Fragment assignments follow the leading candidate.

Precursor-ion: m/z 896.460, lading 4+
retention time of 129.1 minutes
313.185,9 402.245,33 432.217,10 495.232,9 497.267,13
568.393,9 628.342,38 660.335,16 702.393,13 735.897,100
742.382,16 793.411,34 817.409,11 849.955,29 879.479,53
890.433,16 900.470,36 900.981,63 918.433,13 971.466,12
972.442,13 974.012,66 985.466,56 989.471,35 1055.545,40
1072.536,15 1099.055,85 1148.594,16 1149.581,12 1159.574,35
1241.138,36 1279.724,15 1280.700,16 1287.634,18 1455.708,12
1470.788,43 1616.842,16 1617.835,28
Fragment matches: 735.897 = y14(2+), 1099.055 = y20(2+), 974.012 = y18(2+), 1470.788 = y14, 1055.545 = y19(2+), 628.342 = y6-17, 1241.138 = y24(2+), 900.470 = y17(2+), 989.471 = b11, 1159.574 = b13, 793.411 = y15(2+), 402.245 = y4, 849.955 = y16(2+), 1287.634 = b15, 1148.594 = y21(2+), 890.433 = a10, 660.335 = b7, 497.267 = b6, 972.442 = b11-17, 918.433 = b10, 702.393 = y7, 1455.708 = b17-18, 971.466 = b11-18, 817.409 = y8
Candidates, best first:
#1 GPASALYGSNAIGGAVSYFTLDPSDIIKDGKDVGAR (0.70)
#2 GPASALYGSNAIGGAVSYFTLDPSDILKDGKDVGAR (0.15)
Leucine and isoleucine cannot be told apart here.

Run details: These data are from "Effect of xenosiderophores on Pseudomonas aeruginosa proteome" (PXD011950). Sample species: Pseudomonas aeruginosa PAO1. The sample: strain: PAO1; material: cell lysate; medium: iron-starvation medium. Proteolysis was carried out with trypsin. Data acquired on Q Exactive.